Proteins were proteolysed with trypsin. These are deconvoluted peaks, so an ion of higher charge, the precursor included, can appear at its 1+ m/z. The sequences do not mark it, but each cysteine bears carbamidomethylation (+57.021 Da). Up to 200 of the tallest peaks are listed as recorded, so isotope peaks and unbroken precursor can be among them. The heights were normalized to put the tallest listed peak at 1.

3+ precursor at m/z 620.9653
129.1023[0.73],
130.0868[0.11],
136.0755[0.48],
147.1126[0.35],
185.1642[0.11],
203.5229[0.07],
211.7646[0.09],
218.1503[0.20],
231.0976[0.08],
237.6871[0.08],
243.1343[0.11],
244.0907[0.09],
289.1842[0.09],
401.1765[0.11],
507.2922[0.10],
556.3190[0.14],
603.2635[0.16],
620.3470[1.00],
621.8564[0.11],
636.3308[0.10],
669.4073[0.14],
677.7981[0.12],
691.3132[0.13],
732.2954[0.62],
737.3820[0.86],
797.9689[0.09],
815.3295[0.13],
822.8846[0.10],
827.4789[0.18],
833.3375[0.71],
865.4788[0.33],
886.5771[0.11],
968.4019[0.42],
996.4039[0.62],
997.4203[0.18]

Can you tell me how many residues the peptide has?
16 residues long.

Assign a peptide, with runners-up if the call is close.
DREMAETYKTEAFAAK (confidence 0.99)

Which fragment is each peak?
147.1126 y1; 218.1503 y2; 289.1842 y3; 507.2922 y5; 636.3308 y6; 737.3820 y7; 865.4788 y8; 401.1765 b3; 603.2635 b5; 732.2954 b6; 833.3375 b7; 996.4039 b8; 677.7981 b11(2+); 129.1023 y1-H2O; 130.0868 y1-NH3; 815.3295 b7-H2O; 231.0976 int. ET; 136.0755 imm(Y)